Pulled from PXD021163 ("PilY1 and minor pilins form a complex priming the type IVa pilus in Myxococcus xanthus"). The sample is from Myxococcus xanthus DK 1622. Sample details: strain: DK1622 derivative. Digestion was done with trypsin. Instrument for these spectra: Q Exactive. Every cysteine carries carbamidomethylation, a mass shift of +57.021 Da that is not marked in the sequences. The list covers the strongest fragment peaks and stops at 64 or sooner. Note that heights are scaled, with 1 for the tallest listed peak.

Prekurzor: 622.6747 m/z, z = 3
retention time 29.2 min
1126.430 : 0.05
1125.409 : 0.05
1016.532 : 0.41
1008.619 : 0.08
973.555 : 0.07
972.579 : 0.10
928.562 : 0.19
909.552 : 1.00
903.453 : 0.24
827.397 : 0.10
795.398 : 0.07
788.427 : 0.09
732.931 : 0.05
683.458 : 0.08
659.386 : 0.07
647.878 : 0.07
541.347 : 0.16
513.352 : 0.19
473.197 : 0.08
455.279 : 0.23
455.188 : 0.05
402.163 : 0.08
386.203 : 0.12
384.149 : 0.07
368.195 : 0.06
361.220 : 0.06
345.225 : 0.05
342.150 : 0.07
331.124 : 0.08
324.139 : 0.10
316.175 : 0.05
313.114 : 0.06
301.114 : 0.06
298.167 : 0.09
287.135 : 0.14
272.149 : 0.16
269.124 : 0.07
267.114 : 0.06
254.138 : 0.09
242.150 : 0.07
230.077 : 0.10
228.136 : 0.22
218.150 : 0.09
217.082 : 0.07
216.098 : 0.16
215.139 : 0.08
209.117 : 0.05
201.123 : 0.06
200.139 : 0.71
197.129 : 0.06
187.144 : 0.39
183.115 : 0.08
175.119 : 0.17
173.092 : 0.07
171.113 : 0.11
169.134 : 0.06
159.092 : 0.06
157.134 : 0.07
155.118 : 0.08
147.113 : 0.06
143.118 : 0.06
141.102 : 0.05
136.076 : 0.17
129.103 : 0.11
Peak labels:
y1 175.12
y3-17(2+) 200.14
b3 230.08
internal AAV 242.15
internal ASQ-18 269.12
internal ASQ 287.14
b4-18 313.11
b4 331.12
b5-18 384.15
internal VASQ 386.20
b5 402.16
b6-18 455.19
y8(2+) 455.28
b6 473.20
y4 513.35
y12(2+) 647.88
y6 683.46
y14(2+) 732.93
y8 909.55
y9 1008.62
Shortlist:
  GGDTAAVASQVPEAVPLKR (99%)
Theoretical neutral mass: 1865.0007 Da
Mass error: +0.9 ppm
Matched intensity: 43%
Backbone bonds with an ion: 10 of 18
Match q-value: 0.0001
From protein: Uncharacterized protein (MXAN_2205, Q1DA96)
Location: 156-174
Taxon: Myxococcus xanthus